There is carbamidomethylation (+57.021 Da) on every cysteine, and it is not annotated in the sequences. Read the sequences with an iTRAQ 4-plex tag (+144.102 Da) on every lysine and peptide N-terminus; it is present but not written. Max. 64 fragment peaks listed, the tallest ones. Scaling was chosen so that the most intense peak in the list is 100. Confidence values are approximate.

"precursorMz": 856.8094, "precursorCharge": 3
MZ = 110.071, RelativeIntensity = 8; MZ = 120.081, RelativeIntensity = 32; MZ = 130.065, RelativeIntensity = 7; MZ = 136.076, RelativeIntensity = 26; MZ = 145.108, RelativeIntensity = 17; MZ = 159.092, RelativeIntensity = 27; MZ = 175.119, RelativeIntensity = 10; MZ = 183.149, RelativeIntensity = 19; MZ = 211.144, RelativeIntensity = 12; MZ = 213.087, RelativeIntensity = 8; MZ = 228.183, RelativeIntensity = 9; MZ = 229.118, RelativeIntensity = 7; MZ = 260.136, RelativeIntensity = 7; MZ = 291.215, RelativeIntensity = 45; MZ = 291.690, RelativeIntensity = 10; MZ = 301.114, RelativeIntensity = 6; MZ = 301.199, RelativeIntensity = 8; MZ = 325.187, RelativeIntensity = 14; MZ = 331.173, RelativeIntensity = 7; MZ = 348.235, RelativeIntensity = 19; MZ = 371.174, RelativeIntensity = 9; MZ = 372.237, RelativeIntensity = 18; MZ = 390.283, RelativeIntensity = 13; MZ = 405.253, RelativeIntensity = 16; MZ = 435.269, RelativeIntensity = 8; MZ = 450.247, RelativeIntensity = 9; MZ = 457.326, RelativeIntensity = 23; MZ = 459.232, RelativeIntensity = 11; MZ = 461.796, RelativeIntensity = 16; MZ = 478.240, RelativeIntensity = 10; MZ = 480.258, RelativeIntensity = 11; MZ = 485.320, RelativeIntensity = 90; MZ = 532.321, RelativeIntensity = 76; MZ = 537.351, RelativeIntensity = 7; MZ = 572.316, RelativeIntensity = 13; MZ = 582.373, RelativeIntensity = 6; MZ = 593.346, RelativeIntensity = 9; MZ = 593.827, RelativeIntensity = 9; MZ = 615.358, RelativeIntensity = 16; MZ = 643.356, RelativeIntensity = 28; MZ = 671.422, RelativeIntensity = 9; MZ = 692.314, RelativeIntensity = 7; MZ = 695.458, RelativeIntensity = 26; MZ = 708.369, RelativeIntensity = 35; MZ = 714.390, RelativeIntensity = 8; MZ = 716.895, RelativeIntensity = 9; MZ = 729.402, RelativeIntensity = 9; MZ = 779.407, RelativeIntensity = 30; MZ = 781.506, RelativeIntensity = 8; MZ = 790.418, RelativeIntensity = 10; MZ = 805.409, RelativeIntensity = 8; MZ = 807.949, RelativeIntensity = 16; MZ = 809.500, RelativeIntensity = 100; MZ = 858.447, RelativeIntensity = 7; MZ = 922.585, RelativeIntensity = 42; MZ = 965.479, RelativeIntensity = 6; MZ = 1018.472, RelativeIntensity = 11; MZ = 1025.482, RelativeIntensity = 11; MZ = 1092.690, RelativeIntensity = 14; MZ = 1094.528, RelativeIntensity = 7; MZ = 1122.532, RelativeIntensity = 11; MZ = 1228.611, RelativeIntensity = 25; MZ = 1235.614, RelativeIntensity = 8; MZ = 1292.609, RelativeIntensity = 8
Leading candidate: LNLPINIIGLAPLCENM[Oxidation]PSGK
Match confidence: firm
Formula: C108[13C]6H194N28[15N]2O32S2 | Monoisotopic mass: 2567.4059 Da | Precursor error: +0.2 ppm | Bonds covered: 12 of 20 | Measured neutral mass: 2567.406 Da | Residues whose order the peaks leave open: L1-N2, I8-G9, L10-A11, P12-M17
Peak assignments:
MZ = 110.071, RelativeIntensity = 8, ann = ?; MZ = 120.081, RelativeIntensity = 32, ann = ?; MZ = 130.065, RelativeIntensity = 7, ann = ?; MZ = 136.076, RelativeIntensity = 26, ann = ?; MZ = 145.108, RelativeIntensity = 17, ann = tag ion; MZ = 159.092, RelativeIntensity = 27, ann = ?; MZ = 175.119, RelativeIntensity = 10, ann = ?; MZ = 183.149, RelativeIntensity = 19, ann = internal-LP-CO; MZ = 211.144, RelativeIntensity = 12, ann = internal-LP; MZ = 213.087, RelativeIntensity = 8, ann = ?; MZ = 228.183, RelativeIntensity = 9, ann = ?; MZ = 229.118, RelativeIntensity = 7, ann = ?; MZ = 260.136, RelativeIntensity = 7, ann = ?; MZ = 291.215, RelativeIntensity = 45, ann = y1+; MZ = 291.690, RelativeIntensity = 10, ann = ?; MZ = 301.114, RelativeIntensity = 6, ann = ?; MZ = 301.199, RelativeIntensity = 8, ann = ?; MZ = 325.187, RelativeIntensity = 14, ann = internal-NLP; MZ = 331.173, RelativeIntensity = 7, ann = y5-H2O++; MZ = 348.235, RelativeIntensity = 19, ann = y2+; MZ = 371.174, RelativeIntensity = 9, ann = internal-PLC; MZ = 372.237, RelativeIntensity = 18, ann = b2+; MZ = 390.283, RelativeIntensity = 13, ann = ?; MZ = 405.253, RelativeIntensity = 16, ann = ?; MZ = 435.269, RelativeIntensity = 8, ann = y3+; MZ = 450.247, RelativeIntensity = 9, ann = ?; MZ = 457.326, RelativeIntensity = 23, ann = a3+; MZ = 459.232, RelativeIntensity = 11, ann = ?; MZ = 461.796, RelativeIntensity = 16, ann = ?; MZ = 478.240, RelativeIntensity = 10, ann = ?; MZ = 480.258, RelativeIntensity = 11, ann = ?; MZ = 485.320, RelativeIntensity = 90, ann = b3+; MZ = 532.321, RelativeIntensity = 76, ann = y4+; MZ = 537.351, RelativeIntensity = 7, ann = ?; MZ = 572.316, RelativeIntensity = 13, ann = ?; MZ = 582.373, RelativeIntensity = 6, ann = b4+; MZ = 593.346, RelativeIntensity = 9, ann = ?; MZ = 593.827, RelativeIntensity = 9, ann = ?; MZ = 615.358, RelativeIntensity = 16, ann = y5-CH4SO+; MZ = 643.356, RelativeIntensity = 28, ann = ?; MZ = 671.422, RelativeIntensity = 9, ann = ?; MZ = 692.314, RelativeIntensity = 7, ann = ?; MZ = 695.458, RelativeIntensity = 26, ann = b5+; MZ = 708.369, RelativeIntensity = 35, ann = ?; MZ = 714.390, RelativeIntensity = 8, ann = ?; MZ = 716.895, RelativeIntensity = 9, ann = ?; MZ = 729.402, RelativeIntensity = 9, ann = y6-CH4SO+; MZ = 779.407, RelativeIntensity = 30, ann = ?; MZ = 781.506, RelativeIntensity = 8, ann = a6+; MZ = 790.418, RelativeIntensity = 10, ann = ?; MZ = 805.409, RelativeIntensity = 8, ann = ?; MZ = 807.949, RelativeIntensity = 16, ann = ?; MZ = 809.500, RelativeIntensity = 100, ann = b6+; MZ = 858.447, RelativeIntensity = 7, ann = y7-CH4SO+; MZ = 922.585, RelativeIntensity = 42, ann = b7+; MZ = 965.479, RelativeIntensity = 6, ann = ?; MZ = 1018.472, RelativeIntensity = 11, ann = y8-CH4SO+; MZ = 1025.482, RelativeIntensity = 11, ann = ?; MZ = 1092.690, RelativeIntensity = 14, ann = b9+; MZ = 1094.528, RelativeIntensity = 7, ann = ?; MZ = 1122.532, RelativeIntensity = 11, ann = ?; MZ = 1228.611, RelativeIntensity = 25, ann = y10-CH4SO+; MZ = 1235.614, RelativeIntensity = 8, ann = ?; MZ = 1292.609, RelativeIntensity = 8, ann = y10+

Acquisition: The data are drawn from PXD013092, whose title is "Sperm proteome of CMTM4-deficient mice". Material from Mus musculus was analysed. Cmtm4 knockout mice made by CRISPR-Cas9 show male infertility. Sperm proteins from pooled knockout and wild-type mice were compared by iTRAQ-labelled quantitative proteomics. Sample details: material: sperm; itraq mix: Cmtm4 knockout and wild type. Protein digestion was performed with trypsin. The spectra were recorded on Q Exactive.